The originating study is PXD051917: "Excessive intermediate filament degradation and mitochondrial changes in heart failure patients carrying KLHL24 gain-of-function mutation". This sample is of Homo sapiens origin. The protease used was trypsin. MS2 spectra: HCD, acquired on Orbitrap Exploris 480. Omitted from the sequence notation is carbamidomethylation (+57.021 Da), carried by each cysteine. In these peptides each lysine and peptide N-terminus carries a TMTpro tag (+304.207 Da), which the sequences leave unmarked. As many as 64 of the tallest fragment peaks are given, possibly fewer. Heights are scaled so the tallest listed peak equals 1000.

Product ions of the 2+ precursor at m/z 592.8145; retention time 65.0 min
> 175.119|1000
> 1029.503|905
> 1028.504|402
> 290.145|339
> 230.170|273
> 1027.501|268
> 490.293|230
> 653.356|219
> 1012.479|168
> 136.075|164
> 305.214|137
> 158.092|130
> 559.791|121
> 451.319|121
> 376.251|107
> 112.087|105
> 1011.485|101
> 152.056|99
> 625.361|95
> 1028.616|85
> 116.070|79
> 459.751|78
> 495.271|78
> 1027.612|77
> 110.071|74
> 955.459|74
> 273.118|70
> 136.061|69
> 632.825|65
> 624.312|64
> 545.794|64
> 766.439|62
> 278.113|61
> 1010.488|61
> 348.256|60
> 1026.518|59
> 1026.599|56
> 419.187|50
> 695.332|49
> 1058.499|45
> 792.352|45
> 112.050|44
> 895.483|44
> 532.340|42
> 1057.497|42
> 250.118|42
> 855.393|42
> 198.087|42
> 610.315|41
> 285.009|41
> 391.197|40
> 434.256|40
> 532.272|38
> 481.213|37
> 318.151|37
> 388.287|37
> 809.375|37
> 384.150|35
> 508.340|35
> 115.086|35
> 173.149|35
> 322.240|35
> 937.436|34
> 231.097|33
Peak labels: 112.087 immonium R-NH3, 136.075 immonium Y, 158.092 y1-NH3, 175.119 y1, 273.118 y2-NH3, 290.145 y2, 305.214 intact tag, 348.256 a1, 376.251 b1, 391.197 internal NYL, 419.187 y3, 490.293 b2, 532.272 y4, 625.361 a3, 653.356 b3, 695.332 y5, 766.439 b4, 792.352 y6-NH3, 809.375 y6, 895.483 b5
Peptide call: ANYLEDR
Estimated probability: 99%
Other candidates: nothing close
Elemental formula: C45[13C]7H82N12[15N]2O17; Cleavages seen: 6 of 6; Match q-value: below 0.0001; Order taken from the database: none